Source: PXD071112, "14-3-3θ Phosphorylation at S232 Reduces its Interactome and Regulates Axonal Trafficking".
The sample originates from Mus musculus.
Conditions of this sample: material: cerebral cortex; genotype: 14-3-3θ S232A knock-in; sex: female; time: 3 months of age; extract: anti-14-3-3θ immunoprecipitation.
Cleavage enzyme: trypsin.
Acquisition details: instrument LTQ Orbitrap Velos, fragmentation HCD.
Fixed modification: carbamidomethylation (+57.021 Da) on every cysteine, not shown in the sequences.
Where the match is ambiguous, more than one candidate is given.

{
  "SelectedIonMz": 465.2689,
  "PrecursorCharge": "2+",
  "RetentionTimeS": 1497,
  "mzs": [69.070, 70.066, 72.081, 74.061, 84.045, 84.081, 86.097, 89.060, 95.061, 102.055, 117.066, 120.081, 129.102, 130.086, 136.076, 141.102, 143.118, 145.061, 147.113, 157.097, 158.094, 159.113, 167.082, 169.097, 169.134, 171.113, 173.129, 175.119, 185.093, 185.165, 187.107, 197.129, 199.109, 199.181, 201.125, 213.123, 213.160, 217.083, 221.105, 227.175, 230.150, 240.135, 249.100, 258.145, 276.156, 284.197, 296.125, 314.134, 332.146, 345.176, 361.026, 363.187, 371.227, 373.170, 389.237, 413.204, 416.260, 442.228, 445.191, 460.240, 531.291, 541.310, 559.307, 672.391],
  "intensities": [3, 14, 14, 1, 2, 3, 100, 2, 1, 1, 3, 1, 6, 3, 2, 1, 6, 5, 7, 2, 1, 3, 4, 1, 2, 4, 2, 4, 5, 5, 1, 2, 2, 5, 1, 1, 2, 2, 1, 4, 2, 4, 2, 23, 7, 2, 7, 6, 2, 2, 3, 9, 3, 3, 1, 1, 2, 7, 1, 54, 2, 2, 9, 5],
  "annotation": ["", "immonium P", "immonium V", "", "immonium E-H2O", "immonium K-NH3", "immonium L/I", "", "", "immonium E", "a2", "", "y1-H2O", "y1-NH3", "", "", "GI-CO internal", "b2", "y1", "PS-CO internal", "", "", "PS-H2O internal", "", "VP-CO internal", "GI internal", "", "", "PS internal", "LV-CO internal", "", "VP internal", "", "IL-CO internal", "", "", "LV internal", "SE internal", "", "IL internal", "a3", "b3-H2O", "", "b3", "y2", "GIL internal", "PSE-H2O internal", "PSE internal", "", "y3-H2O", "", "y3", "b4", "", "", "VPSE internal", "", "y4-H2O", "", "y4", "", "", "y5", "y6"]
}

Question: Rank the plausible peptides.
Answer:
1. SGILVPSEK [very strong, 99%]